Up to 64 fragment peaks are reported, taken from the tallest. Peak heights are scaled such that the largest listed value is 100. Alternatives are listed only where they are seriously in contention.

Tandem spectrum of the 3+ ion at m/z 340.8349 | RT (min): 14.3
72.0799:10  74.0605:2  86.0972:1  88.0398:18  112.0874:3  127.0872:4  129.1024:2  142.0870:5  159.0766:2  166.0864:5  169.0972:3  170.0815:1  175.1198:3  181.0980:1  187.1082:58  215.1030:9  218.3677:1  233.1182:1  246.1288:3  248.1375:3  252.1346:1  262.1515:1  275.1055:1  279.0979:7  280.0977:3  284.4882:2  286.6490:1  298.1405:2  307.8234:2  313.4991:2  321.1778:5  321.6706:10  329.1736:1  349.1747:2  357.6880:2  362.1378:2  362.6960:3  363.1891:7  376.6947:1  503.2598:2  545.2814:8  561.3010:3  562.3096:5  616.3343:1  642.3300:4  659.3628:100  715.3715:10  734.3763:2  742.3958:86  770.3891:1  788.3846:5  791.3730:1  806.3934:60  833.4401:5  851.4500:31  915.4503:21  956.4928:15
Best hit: DVM[Oxidation]PSGRSR
Est. probability: 99%
Modified residues: oxidation on M3 | Elemental formula: C39H69N15O15S | Theoretical neutral mass: 1019.4818 Da | Error: +1.0 ppm | Share of listed intensity explained: 70% | Cleavages seen: 5 of 8 | Species: Homo sapiens
Matched peaks:
72.0799:10 [Imm-V]  74.0605:2 [none]  86.0972:1 [none]  88.0398:18 [a1]  112.0874:3 [Imm-R-NH3]  127.0872:4 [none]  129.1024:2 [none]  142.0870:5 [none]  159.0766:2 [none]  166.0864:5 [none]  169.0972:3 [none]  170.0815:1 [none]  175.1198:3 [y1]  181.0980:1 [none]  187.1082:58 [a2]  215.1030:9 [b2]  218.3677:1 [none]  233.1182:1 [none]  246.1288:3 [none]  248.1375:3 [none]  252.1346:1 [none]  262.1515:1 [y2]  275.1055:1 [none]  279.0979:7 [none]  280.0977:3 [none]  284.4882:2 [none]  286.6490:1 [none]  298.1405:2 [b3-CH4SO]  307.8234:2 [none]  313.4991:2 [none]  321.1778:5 [y6-H2O++]  321.6706:10 [y6-NH3++]  329.1736:1 [none]  349.1747:2 [none]  357.6880:2 [none]  362.1378:2 [b3]  362.6960:3 [none]  363.1891:7 [none]  376.6947:1 [none]  503.2598:2 [none]  545.2814:8 [y5-NH3]  561.3010:3 [none]  562.3096:5 [y5]  616.3343:1 [none]  642.3300:4 [y6-NH3]  659.3628:100 [y6]  715.3715:10 [none]  734.3763:2 [none]  742.3958:86 [y7-CH4SO]  770.3891:1 [none]  788.3846:5 [y7-H2O]  791.3730:1 [none]  806.3934:60 [y7]  833.4401:5 [none]  851.4500:31 [none]  915.4503:21 [none]  956.4928:15 [none]

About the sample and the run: The material is from Homo sapiens. Sample details: extract: MHC class I immunoprecipitated peptides. No protease step here; the peptides were measured undigested. Tandem mass spectra were obtained on orbitrap.